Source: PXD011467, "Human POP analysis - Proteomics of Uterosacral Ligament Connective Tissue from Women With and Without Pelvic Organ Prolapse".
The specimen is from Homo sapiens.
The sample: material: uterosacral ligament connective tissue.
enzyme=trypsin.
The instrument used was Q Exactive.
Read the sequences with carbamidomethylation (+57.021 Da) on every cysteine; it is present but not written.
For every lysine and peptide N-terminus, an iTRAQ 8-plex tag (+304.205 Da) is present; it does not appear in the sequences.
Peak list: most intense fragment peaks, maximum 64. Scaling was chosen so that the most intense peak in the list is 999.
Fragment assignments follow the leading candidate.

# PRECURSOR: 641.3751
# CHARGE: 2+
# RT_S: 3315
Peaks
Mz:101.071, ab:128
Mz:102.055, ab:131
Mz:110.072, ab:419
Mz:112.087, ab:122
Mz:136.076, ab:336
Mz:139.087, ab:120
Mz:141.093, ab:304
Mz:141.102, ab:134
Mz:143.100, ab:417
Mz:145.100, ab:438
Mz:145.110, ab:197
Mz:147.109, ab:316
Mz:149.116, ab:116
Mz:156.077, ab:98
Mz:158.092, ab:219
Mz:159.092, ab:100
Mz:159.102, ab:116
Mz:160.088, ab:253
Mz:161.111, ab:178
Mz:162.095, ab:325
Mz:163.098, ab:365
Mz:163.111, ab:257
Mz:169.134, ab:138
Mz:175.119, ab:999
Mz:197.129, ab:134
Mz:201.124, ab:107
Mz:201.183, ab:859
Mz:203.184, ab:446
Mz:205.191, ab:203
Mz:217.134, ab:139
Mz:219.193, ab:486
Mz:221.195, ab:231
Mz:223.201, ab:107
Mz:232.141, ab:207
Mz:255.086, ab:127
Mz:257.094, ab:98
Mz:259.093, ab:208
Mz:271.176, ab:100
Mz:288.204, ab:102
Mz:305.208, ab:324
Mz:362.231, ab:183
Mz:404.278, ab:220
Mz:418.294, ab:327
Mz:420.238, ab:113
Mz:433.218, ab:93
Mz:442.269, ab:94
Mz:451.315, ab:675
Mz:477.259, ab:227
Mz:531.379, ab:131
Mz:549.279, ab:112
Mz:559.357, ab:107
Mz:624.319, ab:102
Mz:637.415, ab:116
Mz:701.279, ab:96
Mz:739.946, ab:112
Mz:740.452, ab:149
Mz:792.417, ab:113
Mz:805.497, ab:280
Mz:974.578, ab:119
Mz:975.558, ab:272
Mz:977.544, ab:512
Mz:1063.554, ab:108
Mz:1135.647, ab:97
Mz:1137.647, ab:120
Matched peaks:
175.12	y1
288.20	y2
559.36	y5
805.50	y7
362.23	b1
477.26	b2
624.32	b3
158.09	y1-NH3
271.18	y2-NH3
792.42	b5-H2O
112.09	imm. R-NH3
Rank 1: GDFVSLALR, almost certain
Modifications: only the fixed ones
Calculated monoisotopic mass: 1280.7395 Da
Share of listed intensity explained: 18%
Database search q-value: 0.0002
Source protein: Agrin (AGRN, O00468)
Taxon: Homo sapiens
Precursor neutral mass: 1280.736 Da